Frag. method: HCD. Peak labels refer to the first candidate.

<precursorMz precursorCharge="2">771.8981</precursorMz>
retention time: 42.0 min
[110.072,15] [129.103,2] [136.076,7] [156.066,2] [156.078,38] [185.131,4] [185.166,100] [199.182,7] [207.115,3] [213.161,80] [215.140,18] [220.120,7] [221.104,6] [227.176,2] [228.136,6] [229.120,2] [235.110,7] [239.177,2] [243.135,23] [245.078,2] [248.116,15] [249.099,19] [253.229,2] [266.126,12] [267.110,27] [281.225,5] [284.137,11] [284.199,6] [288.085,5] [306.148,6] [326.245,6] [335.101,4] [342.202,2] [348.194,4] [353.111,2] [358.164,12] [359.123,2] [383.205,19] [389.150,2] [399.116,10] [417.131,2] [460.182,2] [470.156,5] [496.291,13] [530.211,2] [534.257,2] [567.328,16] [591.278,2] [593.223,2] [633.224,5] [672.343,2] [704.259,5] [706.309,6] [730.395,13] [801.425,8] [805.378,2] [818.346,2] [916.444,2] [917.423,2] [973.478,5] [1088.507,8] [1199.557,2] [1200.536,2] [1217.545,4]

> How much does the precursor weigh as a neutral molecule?
Neutral mass: 1541.782 Da; formula: (m/z − 1.00728) × 2.

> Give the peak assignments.
* 156.078 = y1 +H
* 284.137 = y2 +Q
* 383.205 = y3 +V
* 496.291 = y4 +L
* 567.328 = y5 +A
* 730.395 = y6 +Y
* 801.425 = y7 +A
* 973.478 = y9 +GD
* 1088.507 = y10 +D
* 1217.545 = y11 +E
* 213.161 = b2 +VI
* 326.245 = b3 +I
* 266.126 = y2-H2O
* 267.110 = y2-NH3
* 185.166 = a2
* 185.131 = internal AL
* 199.182 = internal II-CO
* 207.115 = internal AY-CO
* 215.140 = internal IE-CO
* 227.176 = internal II
* 228.136 = internal VQ
* 235.110 = internal AY
* 243.135 = internal IE
* 245.078 = internal ED
* 284.199 = internal ALV
* 288.085 = internal DGD
* 306.148 = internal AYA
* 348.194 = internal YAL
* 358.164 = internal IED
* 359.123 = internal DGDA
* 417.131 = internal EDGD
* 110.072 = immonium H
* 136.076 = immonium Y

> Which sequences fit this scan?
{"VIIEDGDAYALVQH": "near certain"}

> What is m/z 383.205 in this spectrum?
Assignment for m/z 383.205: y3, i.e. the last 3 residues (VQH), charge 1+.

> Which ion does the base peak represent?
m/z 185.166 = a2; the first 2 residues (VI), charge 1+, minus CO.

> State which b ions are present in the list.
b2 and b3.